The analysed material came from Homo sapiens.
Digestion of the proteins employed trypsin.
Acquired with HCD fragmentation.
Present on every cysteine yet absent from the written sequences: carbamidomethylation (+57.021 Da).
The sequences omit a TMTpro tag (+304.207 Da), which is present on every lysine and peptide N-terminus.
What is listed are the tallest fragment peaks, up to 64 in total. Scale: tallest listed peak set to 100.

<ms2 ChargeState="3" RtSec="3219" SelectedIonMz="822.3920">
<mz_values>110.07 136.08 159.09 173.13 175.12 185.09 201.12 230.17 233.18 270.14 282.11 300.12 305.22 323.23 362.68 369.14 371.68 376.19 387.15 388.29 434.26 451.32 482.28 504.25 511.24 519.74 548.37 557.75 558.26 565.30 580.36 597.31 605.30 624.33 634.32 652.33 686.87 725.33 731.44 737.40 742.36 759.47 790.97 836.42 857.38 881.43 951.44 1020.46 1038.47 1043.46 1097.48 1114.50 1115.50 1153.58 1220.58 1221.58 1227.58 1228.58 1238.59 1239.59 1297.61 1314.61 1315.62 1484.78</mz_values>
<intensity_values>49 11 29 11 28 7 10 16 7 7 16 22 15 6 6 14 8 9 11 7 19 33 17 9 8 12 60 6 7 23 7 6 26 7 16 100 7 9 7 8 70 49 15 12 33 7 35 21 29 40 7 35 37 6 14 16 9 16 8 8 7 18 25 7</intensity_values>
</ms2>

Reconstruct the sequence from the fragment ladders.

Precursor m/z 822.3920 at 3+ works out to 2464.154 Da neutral mass.

y ions: C-terminus first, starting mass water plus a proton (19.018):
y1 175.12: +156.10 = R
y3 376.19: +201.07 = tentatively N + S, order unknown
y4 504.25: +128.06 = Q
y5 605.30: +101.05 = T
y6 742.36: +137.06 = H
y7 857.38: +115.02 = D
y8 1043.46: +186.08 = W
y9 1114.50: +71.04 = A
y10 1227.58: +113.08 = L/I
y11 1314.61: +87.03 = S
Step from the last y ion to MH+: 1150.55 = an open gap

b ladder, starting at 1.007 for a proton, read from the N-terminus:
b1 434.26: +433.25 = E with the terminal +304.21
b2 565.30: +131.04 = M
b3 652.33: +87.03 = S
b5 836.42: +184.09 = tentatively P + S, order unknown
b6 951.44: +115.02 = D
b7 1038.47: +87.03 = S
b9 1238.59: +200.12 = tentatively L/I + S, or T + V, order unknown

Across the two ladders, b 1038.47 to the complement of y 1314.61: 113.09 = L/I

What the steps support is EMS[184.09]DSLSLAWDHTQ[201.07]R; they leave the rest open. Mass does not tell L from I, so L stands for either.

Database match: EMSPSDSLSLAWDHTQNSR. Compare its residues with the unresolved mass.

184.09: PS, 184.085 by calculation
201.07: NS, 201.075 by calculation
Total: 2464.161 Da calculated, 2464.154 Da from the precursor.

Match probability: 99%
Annotation:
110.07,immonium H
159.09,immonium W
173.13,internal-SL-28
175.12,y1
185.09,internal-SP
201.12,internal-SL
282.11,internal-PSD-18
300.12,internal-PSD
305.22,tag ion
362.68,y6-18^2+
371.68,y6^2+
376.19,y3
387.15,internal-SPSD
434.26,b1
504.25,y4
557.75,y9^2+
558.26,y9^2+ isotope
565.30,b2
605.30,y5
624.33,a3
634.32,b3-18
652.33,b3
725.33,y6-17
742.36,y6
836.42,b5
857.38,y7
951.44,b6
1020.46,b7-18
1038.47,b7
1043.46,y8
1097.48,y9-17
1114.50,y9
1115.50,y9 isotope
1220.58,b9-18
1221.58,b9-18 isotope
1227.58,y10
1238.59,b9
1239.59,b9 isotope
1314.61,y11
1315.62,y11 isotope